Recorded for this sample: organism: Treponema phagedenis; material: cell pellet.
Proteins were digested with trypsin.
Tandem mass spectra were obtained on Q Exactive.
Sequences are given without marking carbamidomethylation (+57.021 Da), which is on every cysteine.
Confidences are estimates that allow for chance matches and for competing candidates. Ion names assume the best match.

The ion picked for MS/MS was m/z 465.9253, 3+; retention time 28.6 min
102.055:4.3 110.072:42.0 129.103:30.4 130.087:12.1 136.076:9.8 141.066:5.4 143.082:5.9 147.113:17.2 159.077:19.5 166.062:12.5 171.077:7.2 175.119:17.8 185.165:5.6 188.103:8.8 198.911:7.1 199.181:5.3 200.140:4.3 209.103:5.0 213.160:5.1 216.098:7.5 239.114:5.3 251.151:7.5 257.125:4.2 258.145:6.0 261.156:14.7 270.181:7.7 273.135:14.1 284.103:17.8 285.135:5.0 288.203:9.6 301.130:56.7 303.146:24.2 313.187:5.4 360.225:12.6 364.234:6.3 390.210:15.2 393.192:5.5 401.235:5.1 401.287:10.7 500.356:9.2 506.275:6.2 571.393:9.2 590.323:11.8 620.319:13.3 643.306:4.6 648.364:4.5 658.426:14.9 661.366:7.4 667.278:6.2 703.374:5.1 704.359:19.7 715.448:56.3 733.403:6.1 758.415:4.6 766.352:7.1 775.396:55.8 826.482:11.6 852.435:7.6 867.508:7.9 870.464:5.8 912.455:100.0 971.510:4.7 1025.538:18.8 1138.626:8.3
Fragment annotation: 147.113 [y1 +K], 360.225 [y4 +GGV], 704.359 [y7 +NTE], 775.396 [y8 +A], 912.455 [y9 +H], 1025.538 [y10 +L], 1138.626 [y11 +L], 159.077 [b2 +TG], 258.145 [b3 +V], 129.103 [y1-H2O], 130.087 [y1-NH3], 141.066 [b2-H2O], 270.181 [internal GVL], 364.234 [internal LLH], 102.055 [imm. E], 110.072 [imm. H]
Assignment: TGVLLHANTEGGVK (secure, 99%)
Modified residues: none; Chemical formula: C60H102N18O20; Theoretical neutral mass: 1394.7518 Da; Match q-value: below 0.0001; Protein match: DUF342 domain-containing protein (FUT82_06145, A0A0B7GQR1); Protein positions: 264-277
Likely co-fragmented peptide: NTGSAVIIR [z=2] - 175.119 [y1], 216.098 [b2], 288.203 [y2], 401.287 [y3], 500.356 [y4], 571.393 [y5], 658.426 [y6], 715.448 [y7]